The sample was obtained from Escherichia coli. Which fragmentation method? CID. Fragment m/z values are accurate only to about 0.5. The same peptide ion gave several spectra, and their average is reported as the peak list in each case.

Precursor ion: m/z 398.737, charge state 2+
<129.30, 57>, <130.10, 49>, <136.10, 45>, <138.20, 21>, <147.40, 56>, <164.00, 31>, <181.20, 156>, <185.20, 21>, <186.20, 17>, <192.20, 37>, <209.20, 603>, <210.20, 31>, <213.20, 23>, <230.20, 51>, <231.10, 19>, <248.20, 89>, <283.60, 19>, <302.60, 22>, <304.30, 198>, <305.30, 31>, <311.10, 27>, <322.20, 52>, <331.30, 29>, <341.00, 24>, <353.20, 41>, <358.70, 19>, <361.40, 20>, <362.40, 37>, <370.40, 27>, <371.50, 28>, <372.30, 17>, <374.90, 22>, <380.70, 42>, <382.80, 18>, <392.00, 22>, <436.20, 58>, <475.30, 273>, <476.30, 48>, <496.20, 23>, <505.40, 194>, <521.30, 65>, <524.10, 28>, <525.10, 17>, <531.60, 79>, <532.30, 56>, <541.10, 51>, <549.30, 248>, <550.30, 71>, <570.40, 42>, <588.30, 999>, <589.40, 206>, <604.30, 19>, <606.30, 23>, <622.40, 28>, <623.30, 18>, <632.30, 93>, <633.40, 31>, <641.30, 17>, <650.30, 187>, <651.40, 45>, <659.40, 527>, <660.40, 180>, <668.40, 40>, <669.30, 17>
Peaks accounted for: y(2) +TK (248.20), y(5) +GGL (475.30), y(6) +L (588.30), y(7) +A (659.40), b(2) +HA (209.20), b(3) +L (322.20), b(5) +GG (436.20), b(6) +L (549.30), b(7) +T (650.30), y(2)-H2O (230.20), y(6)-H2O (570.40), b(3)-H2O (304.30), b(7)-H2O (632.30), a(2) (181.20), a(6) (521.30), a(7) (622.40), y(5) isotope (476.30), b(6) isotope (550.30), y(6) isotope (589.40), b(7)-H2O isotope (633.40), b(7) isotope (651.40), y(7) isotope (660.40)
Peptide candidates:
  HALGGLTK, 99%
Modified residues: none | Formula: C35H61N11O10 | Intensity explained: 75% | Bond coverage: 6 of 7 | Protein match: Uncharacterized oxidoreductase YohF (yohF, P33368) | Organism: Escherichia coli | Residues whose order the peaks leave open: none